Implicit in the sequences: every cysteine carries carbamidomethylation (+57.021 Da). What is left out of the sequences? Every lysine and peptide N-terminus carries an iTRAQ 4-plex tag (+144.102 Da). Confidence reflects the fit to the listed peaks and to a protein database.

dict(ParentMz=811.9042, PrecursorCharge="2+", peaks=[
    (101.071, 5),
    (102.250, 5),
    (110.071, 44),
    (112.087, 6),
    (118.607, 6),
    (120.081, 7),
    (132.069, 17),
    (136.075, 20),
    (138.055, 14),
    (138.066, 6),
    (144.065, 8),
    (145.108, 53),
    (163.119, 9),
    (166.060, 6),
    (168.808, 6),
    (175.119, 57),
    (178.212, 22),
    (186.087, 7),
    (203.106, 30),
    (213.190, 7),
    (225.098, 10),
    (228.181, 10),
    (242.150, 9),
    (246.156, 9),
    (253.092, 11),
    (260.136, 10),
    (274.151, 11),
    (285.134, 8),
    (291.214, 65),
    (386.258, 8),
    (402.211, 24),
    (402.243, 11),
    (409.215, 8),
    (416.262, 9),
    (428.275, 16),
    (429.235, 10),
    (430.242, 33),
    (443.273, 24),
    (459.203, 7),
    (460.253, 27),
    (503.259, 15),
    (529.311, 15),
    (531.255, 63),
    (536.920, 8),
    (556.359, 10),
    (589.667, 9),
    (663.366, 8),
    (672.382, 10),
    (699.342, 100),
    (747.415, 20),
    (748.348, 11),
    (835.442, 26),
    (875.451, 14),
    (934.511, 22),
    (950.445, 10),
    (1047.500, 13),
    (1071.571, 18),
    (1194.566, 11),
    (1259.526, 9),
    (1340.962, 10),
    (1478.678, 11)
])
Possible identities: {"FHFGDSLCSHK": "very strong, 98%"}
Monoisotopic mass: 1621.7915 Da | Error: +1.5 ppm | Share of listed intensity explained: 23% | Backbone bonds with an ion: 5 of 10 | From protein: Mitochondrial-processing peptidase subunit beta (Pmpcb, Q9CXT8) | Organism: Mus musculus | Neutral mass: 1621.794 Da | Order not fixed by the main ion series: F1-H2, G4-D5, S6-S9
Annotation: 291.214 (y1), 145.108 (intact tag), 110.071 (immonium H), 428.275 (y2), 875.451 (y6), 1047.500 (y8), 748.348 (b5), 1194.566 (y9), 429.235 (b2), 120.081 (immonium F)

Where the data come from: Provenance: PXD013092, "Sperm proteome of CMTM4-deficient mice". The sample was obtained from Mus musculus. Experimental condition: material: sperm; itraq mix: Cmtm4 knockout and wild type. Peptides were produced with trypsin as the protease. Instrument | Q Exactive.